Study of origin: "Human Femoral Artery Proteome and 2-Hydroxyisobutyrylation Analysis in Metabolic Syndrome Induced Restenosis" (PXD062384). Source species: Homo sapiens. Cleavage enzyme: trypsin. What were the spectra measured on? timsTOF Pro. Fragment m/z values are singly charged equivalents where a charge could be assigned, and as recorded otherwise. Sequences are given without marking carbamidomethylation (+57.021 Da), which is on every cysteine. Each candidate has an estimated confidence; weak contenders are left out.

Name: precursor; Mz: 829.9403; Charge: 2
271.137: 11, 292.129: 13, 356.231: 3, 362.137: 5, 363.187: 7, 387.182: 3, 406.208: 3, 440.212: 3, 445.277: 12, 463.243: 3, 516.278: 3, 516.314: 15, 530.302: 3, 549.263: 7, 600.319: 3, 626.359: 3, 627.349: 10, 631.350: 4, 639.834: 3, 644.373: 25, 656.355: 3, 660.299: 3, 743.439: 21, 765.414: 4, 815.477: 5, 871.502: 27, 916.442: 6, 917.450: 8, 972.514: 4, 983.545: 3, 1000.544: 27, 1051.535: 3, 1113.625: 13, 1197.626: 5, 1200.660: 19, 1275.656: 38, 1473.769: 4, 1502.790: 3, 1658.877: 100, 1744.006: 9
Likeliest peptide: GVNLPGAAVDLPAVSEK plus a sodium ion in place of a proton (+21.982 Da), site not determined
Match confidence: weak
Could also be: nothing close
Peaks accounted for:
271.137,b3
363.187,y3
743.439,y7
916.442,b10
1197.626,b13
1275.656,y13
1502.790,y15
1658.877,prec